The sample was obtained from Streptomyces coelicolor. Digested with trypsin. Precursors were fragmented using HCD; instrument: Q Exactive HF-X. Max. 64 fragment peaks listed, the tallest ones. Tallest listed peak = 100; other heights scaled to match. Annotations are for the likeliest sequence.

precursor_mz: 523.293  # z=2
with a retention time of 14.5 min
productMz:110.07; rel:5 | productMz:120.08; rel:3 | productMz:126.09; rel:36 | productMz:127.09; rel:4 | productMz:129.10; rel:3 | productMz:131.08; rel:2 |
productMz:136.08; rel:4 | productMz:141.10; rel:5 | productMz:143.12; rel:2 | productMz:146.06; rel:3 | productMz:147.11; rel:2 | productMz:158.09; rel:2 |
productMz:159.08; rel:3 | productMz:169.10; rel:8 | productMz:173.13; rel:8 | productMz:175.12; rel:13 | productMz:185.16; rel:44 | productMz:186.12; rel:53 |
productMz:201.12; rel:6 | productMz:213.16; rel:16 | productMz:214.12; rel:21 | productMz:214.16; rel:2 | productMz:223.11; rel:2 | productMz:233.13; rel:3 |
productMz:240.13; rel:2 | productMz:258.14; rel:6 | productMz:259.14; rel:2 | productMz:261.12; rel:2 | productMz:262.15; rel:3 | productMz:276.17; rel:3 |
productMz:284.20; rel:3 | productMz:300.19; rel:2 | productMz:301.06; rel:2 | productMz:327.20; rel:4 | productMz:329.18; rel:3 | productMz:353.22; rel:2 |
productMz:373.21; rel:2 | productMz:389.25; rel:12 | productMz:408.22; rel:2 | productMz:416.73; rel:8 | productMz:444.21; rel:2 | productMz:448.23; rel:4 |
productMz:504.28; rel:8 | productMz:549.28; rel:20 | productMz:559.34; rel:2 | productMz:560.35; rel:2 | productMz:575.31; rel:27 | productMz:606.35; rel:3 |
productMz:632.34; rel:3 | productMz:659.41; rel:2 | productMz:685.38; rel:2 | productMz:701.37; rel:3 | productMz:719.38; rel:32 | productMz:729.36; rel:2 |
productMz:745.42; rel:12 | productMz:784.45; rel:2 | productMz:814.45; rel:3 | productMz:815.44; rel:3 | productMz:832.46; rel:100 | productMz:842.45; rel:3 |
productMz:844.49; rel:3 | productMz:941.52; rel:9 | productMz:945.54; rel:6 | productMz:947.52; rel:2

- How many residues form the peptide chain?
  It contains 8 residues.

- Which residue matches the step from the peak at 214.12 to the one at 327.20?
  Gap: 113.08 | Match: leucine or isoleucine (L/I) | Residue mass: 113.08

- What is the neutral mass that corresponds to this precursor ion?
  Neutral mass = 2 × (m/z − 1.00728) = 1044.571 Da.

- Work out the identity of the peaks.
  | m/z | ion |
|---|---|
| 175.12 | y1 |
| 262.15 | y2 |
| 448.23 | y3 |
| 549.28 | y4 |
| 719.38 | y5 |
| 832.46 | y6 |
| 416.73 | y6^2 |
| 214.12 | b2 |
| 327.20 | b3 |
| 158.09 | y1-17 |
| 701.37 | y5-18 |
| 814.45 | y6-18 |
| 815.44 | y6-17 |
| 186.12 | a2 |
| 185.16 | int VI-28 |
| 213.16 | int VI |
| 284.20 | int IK[+42.0106] |
| 126.09 | K(ac)-17 immonium |
| 143.12 | K(ac) immonium |

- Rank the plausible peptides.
  NVIK[+42.0106]TWSR
How sure: very high, 99%

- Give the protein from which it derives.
  Small ribosomal subunit protein uS19 (rpsS, Q9L0D6), residues 29 to 36.

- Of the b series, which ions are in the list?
  b2 and b3.